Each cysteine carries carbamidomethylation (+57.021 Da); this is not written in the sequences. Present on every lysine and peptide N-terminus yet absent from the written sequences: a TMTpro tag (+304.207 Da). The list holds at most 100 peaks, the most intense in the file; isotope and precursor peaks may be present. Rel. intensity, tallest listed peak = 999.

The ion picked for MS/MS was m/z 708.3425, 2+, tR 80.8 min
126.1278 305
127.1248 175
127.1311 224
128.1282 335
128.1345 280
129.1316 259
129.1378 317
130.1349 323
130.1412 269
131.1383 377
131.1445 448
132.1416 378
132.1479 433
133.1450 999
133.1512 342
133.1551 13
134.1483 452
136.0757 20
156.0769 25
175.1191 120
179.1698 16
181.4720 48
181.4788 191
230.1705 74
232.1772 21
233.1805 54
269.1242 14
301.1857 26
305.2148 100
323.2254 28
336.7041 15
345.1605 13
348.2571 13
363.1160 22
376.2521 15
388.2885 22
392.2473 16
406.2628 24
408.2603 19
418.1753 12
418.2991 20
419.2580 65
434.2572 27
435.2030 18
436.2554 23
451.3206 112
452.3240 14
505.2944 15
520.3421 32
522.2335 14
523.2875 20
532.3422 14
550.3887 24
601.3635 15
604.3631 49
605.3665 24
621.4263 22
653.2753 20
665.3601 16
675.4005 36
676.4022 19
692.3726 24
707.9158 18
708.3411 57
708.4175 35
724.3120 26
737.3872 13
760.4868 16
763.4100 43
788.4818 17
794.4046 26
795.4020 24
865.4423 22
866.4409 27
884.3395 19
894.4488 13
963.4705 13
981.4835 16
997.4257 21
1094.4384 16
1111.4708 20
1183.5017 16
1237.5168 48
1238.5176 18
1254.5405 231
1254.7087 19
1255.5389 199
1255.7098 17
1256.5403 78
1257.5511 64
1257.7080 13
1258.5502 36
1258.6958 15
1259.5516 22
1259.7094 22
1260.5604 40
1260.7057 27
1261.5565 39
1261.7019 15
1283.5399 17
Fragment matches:
| m/z | ion |
|---|---|
| 175.1191 | y1 |
| 435.2030 | y3 |
| 522.2335 | y4 |
| 653.2753 | y5 |
| 724.3120 | y6 |
| 884.3395 | y7 |
| 997.4257 | y8 |
| 419.2580 | b1 |
| 532.3422 | b2 |
| 692.3726 | b3 |
| 763.4100 | b4 |
| 894.4488 | b5 |
| 981.4835 | b6 |
| 418.1753 | y3-NH3 |
| 963.4705 | b6-H2O |
| 708.3411 | parent 2+ |
| 305.2148 | tag ion |
| 126.1278 | reporter ion |
| 127.1248 | reporter ion |
| 127.1311 | reporter ion |
| 128.1282 | reporter ion |
| 128.1345 | reporter ion |
| 129.1316 | reporter ion |
| 129.1378 | reporter ion |
| 130.1349 | reporter ion |
| 130.1412 | reporter ion |
| 131.1383 | reporter ion |
| 131.1445 | reporter ion |
| 132.1416 | reporter ion |
| 132.1479 | reporter ion |
| 133.1450 | reporter ion |
| 133.1512 | reporter ion |
| 133.1551 | reporter ion |
| 134.1483 | reporter ion |
Top hit: NICAMSMER (0.99)
Modified residues: only the fixed ones
Elemental formula: C50[13C]7H99N15[15N]2O18S3
Theoretical neutral mass: 1414.6692 Da
Precursor error: +0.9 ppm
Intensity explained: 74%
Bonds covered: 7 of 8
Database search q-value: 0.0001
Measured neutral mass: 1414.670 Da
Order taken from the database: M7-E8

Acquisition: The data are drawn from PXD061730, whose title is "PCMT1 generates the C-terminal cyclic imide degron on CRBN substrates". Species listed for the study: Homo sapiens and Mus musculus. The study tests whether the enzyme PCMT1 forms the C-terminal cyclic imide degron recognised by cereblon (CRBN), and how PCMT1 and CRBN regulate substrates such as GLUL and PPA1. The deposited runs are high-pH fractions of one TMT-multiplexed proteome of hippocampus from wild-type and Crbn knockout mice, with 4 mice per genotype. The sample: run type: fraction series; material: hippocampus; tmt channels: wild type and Crbn knockout mice (4 each); fraction: 7. The digesting enzyme was trypsin. The mass spectrometer used was Orbitrap Eclipse, with HCD as the fragmentation method.